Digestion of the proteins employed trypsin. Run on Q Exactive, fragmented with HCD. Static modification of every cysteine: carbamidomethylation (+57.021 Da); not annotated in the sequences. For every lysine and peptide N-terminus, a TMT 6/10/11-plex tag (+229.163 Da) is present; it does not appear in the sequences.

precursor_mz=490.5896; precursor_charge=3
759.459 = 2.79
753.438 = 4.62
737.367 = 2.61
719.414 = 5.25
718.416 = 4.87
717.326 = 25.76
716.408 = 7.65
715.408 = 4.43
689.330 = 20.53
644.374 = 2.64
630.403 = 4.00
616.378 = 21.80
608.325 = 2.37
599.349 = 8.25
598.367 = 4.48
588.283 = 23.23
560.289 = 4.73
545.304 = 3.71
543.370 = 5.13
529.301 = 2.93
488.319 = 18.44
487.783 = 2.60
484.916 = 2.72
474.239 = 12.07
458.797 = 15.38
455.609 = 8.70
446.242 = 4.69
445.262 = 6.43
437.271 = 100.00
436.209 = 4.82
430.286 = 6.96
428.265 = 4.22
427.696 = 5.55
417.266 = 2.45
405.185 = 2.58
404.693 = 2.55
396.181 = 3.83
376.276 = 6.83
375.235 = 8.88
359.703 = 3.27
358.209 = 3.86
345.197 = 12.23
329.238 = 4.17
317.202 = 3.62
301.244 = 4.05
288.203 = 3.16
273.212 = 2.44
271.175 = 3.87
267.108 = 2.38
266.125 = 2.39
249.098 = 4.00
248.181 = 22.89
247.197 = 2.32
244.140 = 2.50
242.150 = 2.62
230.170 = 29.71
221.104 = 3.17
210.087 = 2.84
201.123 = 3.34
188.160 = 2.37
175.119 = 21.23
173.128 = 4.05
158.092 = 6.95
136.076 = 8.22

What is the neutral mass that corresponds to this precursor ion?
Result 1468.747 Da; calc: (m/z − 1.00728) × 3.

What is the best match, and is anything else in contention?
DENEHQLSLR 99%

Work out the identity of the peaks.
175.119	y1
288.203	y2
375.235	y3
488.319	y4
616.378	y5
753.438	y6
345.197	b1
474.239	b2
588.283	b3
717.326	b4
427.696	b5(2+)
158.092	y1-NH3
271.175	y2-NH3
358.209	y3-NH3
598.367	y5-H2O
599.349	y5-NH3
317.202	a1
446.242	a2
560.289	a3
689.330	a4
484.916	prec-NH3(3+)
230.170	cleaved tag